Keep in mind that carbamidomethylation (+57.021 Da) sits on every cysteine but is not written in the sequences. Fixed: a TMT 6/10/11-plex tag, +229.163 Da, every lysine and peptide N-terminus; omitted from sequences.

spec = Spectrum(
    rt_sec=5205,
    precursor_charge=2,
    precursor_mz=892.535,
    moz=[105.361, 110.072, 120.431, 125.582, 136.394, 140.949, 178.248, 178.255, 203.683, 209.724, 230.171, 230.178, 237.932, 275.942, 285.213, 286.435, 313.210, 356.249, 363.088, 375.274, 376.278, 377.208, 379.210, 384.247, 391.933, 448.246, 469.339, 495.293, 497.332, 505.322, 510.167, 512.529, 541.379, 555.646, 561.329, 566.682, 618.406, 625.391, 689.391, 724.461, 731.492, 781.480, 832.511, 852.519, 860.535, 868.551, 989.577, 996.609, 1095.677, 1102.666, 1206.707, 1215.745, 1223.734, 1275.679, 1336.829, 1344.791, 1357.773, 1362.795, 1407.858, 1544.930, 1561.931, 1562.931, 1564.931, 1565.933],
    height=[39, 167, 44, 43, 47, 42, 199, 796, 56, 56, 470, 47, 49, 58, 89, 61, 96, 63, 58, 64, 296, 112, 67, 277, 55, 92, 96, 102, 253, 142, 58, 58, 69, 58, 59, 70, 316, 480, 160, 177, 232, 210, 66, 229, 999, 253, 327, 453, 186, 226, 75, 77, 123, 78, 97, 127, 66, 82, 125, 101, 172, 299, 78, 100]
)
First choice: M[+15.9949]AIQVGAHLLEK [0.99]
Mods: oxidation on M1 | Monoisotopic mass: 1783.0432 Da | Intensity explained: 66% | Bonds covered: 10 of 11 | Source protein: Alanine dehydrogenase (Dhaf_2068, B8FRW7) | Taxon: Desulfitobacterium hafniense
Ion assignments:
860.54  prec-CH4SO++
625.39  b4-CH4SO
230.17  tag ion
996.61  y7
989.58  b8-CH4SO
618.41  y3
376.28  y1
384.25  b2-CH4SO
497.33  b3-CH4SO
868.55  y5
731.49  y4
852.52  b7-CH4SO
1102.67  b9-CH4SO
781.48  b6-CH4SO
1095.68  y8
724.46  b5-CH4SO
110.07  imm(H)
689.39  b4
505.32  y2
1344.79  b11-CH4SO
1407.86  y11
1223.73  y9
377.21  b1
1336.83  y10
448.25  b2
1215.75  b10-CH4SO
1206.71  y9-NH3
379.21  int(GAHL)
561.33  b3

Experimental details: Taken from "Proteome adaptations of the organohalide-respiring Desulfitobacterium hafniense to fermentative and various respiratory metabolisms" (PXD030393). The sample comes from Desulfitobacterium hafniense DCB-2. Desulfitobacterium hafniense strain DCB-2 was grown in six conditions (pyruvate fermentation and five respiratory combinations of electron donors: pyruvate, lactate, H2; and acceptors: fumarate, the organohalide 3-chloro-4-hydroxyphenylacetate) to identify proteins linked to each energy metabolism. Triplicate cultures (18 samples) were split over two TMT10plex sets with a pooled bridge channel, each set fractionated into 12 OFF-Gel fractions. Recorded for this sample: strain: DCB-2; material: cells; extract: OFF-Gel peptide fraction; fraction: 09. enzyme=trypsin. MS instrument: Orbitrap Fusion Lumos | fragmentation: HCD.